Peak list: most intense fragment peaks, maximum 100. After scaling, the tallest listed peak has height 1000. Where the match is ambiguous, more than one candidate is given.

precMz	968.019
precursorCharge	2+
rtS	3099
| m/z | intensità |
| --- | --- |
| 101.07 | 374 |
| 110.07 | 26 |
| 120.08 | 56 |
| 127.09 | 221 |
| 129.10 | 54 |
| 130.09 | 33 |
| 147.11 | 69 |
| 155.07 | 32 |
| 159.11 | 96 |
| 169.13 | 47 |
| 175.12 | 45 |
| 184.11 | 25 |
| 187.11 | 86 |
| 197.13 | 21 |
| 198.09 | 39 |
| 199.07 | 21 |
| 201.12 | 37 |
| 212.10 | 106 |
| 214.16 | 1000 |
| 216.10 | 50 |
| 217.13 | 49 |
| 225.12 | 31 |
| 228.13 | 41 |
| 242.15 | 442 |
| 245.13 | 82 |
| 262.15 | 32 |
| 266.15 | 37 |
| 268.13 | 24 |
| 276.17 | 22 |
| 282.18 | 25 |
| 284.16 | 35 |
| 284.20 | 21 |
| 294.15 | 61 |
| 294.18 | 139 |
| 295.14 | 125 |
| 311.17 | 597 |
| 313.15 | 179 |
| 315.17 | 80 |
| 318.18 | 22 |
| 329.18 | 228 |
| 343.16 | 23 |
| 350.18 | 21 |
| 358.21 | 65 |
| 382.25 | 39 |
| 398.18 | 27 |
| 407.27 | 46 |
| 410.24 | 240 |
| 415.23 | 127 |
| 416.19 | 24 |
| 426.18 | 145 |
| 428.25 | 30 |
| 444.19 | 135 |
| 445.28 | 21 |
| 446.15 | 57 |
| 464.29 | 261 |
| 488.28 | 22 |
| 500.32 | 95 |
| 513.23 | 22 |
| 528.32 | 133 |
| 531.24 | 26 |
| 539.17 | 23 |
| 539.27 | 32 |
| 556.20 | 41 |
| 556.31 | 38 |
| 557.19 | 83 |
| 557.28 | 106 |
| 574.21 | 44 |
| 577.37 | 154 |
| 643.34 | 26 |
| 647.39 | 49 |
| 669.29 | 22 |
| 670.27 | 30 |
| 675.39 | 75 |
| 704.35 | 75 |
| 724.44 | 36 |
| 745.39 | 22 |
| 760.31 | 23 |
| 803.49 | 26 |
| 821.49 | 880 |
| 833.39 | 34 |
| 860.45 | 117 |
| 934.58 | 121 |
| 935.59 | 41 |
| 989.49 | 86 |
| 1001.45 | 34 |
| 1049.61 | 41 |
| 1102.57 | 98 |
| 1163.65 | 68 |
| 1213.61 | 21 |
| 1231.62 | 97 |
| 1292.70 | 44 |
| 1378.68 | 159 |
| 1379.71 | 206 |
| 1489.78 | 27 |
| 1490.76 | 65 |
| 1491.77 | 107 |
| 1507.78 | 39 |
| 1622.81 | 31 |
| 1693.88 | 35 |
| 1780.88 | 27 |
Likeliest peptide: (cam)-ALSVQSENDIPFLGLFK
Posterior probability: 70%
Ions assigned: a2 (214.16), y7 (821.49), b3-H2O (311.17), b2 (242.15), a1 (101.07), y4 (464.29), b4-H2O (410.24), b3 (329.18), y12 (1379.71), y5 (577.37), y2 (294.18), a5 (528.32), int PFLG (415.23), y8 (934.58), y13-NH3 isotope (1491.77), int SV-CO (159.11), int SV (187.11), int PF (245.13), int SVQ (315.17), int PFLGLF (675.39), y1 (147.11), y10 (1163.65), int IPF (358.21), y13-NH3 (1490.76), int SEND (446.15), imm(F) (120.08), y1-H2O (129.10), int QS (216.10), int PF-CO (217.13), y3 (407.27), y11 (1292.70), y9 (1049.61), int VQ (228.13), int QS-H2O (198.09), y13 (1507.78), b5 (556.31), int LS (201.12), y6 (724.44), y15 (1693.88), b9 (1001.45), y1-NH3 (130.09), b4 (428.25), y13-H2O (1489.78), b6 (643.34), int NDI (343.16), int FLG (318.18), y2-H2O (276.17), y13-H2O²⁺ (745.39), int LGL (284.20)

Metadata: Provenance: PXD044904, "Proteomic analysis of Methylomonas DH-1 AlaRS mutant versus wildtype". The sample under study is from Methylomonas sp. The sample: strain: DH-1; material: cells; medium: nitrate mineral salts medium with 20% methane. Proteins were subjected to digestion with trypsin. Setup: Q Exactive Plus, HCD.